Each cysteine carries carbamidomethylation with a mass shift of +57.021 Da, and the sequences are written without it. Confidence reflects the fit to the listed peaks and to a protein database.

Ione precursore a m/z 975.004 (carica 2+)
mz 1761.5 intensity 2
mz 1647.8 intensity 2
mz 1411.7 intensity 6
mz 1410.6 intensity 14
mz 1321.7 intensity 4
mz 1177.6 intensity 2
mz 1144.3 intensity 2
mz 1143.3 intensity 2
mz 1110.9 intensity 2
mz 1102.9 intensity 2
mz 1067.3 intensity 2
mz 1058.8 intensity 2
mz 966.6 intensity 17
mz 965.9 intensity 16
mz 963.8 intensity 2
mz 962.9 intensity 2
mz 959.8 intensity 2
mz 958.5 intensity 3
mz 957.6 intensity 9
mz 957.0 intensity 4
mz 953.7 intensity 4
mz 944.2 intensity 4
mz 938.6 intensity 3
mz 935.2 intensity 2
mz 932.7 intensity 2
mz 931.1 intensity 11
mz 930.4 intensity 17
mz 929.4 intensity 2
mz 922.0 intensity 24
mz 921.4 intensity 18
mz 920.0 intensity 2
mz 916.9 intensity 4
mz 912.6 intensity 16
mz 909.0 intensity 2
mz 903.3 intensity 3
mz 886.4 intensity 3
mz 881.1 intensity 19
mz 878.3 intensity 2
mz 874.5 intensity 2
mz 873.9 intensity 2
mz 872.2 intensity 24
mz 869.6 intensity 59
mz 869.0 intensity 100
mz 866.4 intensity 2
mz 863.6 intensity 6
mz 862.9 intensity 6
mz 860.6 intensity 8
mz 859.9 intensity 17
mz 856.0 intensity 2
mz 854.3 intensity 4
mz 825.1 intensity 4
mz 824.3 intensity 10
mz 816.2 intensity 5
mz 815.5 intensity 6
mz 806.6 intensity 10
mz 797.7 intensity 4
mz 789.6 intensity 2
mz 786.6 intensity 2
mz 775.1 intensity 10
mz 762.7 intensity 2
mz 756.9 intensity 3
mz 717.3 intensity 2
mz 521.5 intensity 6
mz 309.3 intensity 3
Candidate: no confident match

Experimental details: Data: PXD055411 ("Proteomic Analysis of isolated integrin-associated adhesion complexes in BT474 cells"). The specimen is from Homo sapiens. Experimental condition: strain: BT474; material: isolated integrin-associated adhesion complexes. MS instrument: LTQ FT. Fragment tolerance: 0.5 m/z.